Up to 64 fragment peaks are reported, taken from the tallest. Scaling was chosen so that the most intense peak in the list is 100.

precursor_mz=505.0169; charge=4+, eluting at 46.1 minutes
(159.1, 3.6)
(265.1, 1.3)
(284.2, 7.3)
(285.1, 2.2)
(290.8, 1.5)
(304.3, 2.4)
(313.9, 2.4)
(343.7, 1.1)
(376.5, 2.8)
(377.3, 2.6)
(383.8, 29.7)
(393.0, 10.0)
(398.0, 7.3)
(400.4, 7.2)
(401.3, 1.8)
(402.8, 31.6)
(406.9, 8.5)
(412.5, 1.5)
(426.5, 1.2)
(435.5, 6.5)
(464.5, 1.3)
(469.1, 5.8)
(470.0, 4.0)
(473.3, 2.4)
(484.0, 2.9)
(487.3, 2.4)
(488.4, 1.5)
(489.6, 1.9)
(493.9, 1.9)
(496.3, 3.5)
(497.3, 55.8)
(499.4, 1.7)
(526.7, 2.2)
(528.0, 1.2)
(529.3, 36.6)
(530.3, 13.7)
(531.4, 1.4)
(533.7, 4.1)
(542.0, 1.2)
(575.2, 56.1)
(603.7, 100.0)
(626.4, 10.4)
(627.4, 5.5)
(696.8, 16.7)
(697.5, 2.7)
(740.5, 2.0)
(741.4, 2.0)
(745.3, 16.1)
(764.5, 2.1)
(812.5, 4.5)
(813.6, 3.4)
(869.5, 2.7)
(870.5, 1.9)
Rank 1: [TMT6plex]-AVEPWGPDLHRPEER (0.99)
Elemental formula: C87[13C]4H138N25[15N]O26
Bond coverage: 8 of 14
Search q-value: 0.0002
From protein: Zinc finger protein 48 (ZNF48, Q96MX3)
Taxon: Homo sapiens
Residues the ladder does not order: A1-V2, D8-R11, P12-E13, E14-R15
Fragment annotation: y10++ 603.7, y9++ 575.2, b3+ 529.3, y10+++ 402.8, y9+++ 383.8, y11++ 696.8, y12++ 745.3, y4+ 530.3, b4+ 626.4, b5++ 406.9, b2+ 400.4, b4+ isotope 627.4, b5+ 812.5, immonium W 159.1, b7++ 484.0, b6+ 869.5, y2+ 304.3, b6+ isotope 870.5, b2+ isotope 401.3, y4+ isotope 531.4

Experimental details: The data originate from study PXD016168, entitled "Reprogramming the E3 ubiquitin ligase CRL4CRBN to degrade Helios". The sample under study is from Homo sapiens. Conditions of this sample: run type: fraction series; strain: Jurkat; material: cells; health: T-cell acute lymphoblastic leukemia cell line; time: 4 hours; tmt channels: vehicle (DMSO) x3, ALV1 1 µM, ALV2 1 µM; fraction: 17. The proteins underwent trypsin digestion. Instrument = Orbitrap Fusion Lumos; fragmentation = CID. MS2 resolution: low (0.5 m/z tolerance).